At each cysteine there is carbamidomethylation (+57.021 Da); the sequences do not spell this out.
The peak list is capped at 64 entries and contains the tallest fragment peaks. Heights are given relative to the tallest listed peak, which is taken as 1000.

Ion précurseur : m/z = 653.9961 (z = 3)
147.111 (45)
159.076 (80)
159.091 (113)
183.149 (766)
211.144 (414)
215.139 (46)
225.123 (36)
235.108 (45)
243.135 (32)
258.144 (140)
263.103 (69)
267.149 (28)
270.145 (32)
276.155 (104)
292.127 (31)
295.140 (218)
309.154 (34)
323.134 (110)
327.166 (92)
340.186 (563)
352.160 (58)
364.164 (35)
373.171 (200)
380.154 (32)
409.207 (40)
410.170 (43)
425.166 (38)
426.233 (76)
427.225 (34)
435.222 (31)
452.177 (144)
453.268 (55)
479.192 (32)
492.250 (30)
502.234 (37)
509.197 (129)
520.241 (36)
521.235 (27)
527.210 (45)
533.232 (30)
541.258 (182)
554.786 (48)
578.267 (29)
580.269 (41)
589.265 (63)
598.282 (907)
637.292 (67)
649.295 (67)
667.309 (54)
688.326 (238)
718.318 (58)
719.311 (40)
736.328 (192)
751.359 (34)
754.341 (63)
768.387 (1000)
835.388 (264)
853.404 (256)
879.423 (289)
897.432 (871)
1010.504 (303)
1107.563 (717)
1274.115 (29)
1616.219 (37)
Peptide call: TGVDFFSVPIELGPN(-17.03)GAEK (70%)
Measured neutral mass: 1958.966 Da
Labelled peaks:
147.11,y1
159.08,b2
183.15,int PI-CO
211.14,int PI
215.14,int IE-CO
225.12,int IE-H2O
235.11,int FS
243.14,int IE
258.14,b3
263.10,int DF
276.16,y2
323.13,int PN(-17.03)GA
340.19,int PIE
373.17,b4
410.17,int DFF
452.18,int PN(-17.03)GAE
453.27,int PIEL
502.23,b5-H2O
520.24,b5
580.27,y6-H2O
598.28,y6
637.29,y7-H2O
649.30,b6-H2O
667.31,b6
736.33,b7-H2O
751.36,y8-NH3
754.34,b7
768.39,y8
835.39,b8-H2O
853.40,b8
879.42,y9-H2O
897.43,y9
1010.50,y10
1107.56,y11

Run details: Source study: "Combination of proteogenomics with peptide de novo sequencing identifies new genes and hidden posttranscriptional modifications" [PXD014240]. This sample is of Sordaria macrospora origin. The sample: strain: R19027 (wild type); genotype: wild type; genome: PRJNA391581; material: mycelium; time: 7 days; medium: BMM liquid medium; method: trypsin digestion, pH 8. The protease used was trypsin.